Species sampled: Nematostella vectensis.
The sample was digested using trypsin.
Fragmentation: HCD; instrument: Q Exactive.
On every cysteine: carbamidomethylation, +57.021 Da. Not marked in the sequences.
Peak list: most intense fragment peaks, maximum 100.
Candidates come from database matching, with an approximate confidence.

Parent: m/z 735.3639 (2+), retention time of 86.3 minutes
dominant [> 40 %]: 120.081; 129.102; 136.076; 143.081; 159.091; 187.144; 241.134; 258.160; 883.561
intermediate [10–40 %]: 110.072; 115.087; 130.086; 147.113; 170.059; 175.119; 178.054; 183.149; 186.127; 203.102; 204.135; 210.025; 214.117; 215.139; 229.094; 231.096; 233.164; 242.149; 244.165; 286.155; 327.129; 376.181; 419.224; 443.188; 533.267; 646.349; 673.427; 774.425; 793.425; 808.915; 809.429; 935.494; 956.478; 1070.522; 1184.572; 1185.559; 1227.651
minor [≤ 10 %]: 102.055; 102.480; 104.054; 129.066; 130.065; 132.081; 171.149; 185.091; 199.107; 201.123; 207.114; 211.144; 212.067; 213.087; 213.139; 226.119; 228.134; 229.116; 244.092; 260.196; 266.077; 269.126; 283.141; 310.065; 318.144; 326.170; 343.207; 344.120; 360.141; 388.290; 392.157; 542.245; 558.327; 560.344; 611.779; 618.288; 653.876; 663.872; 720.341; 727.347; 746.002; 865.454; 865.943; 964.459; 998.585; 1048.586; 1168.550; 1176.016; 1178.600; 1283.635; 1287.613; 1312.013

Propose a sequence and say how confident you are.
1) WVNNYFLNSQGK: 99%

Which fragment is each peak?
147.113: y1, 204.135: y2, 419.224: y4, 533.267: y5, 646.349: y6, 793.425: y7, 956.478: y8, 1070.522: y9, 1184.572: y10, 1283.635: y11, 286.155: b2, 129.102: y1-H2O, 130.086: y1-NH3, 258.160: a2, 392.157: NNY internal, 120.081: Imm-F, 136.076: Imm-Y, 159.091: Imm-W

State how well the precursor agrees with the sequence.
+2.3 ppm, based on a calculated m/z of 735.3622.

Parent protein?
Cilia- and flagella-associated protein 61 N-terminal domain-containing protein (NEMVEDRAFT_v1g245069, A7SG85), residues 740 to 751.

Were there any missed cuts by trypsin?
Zero missed sites.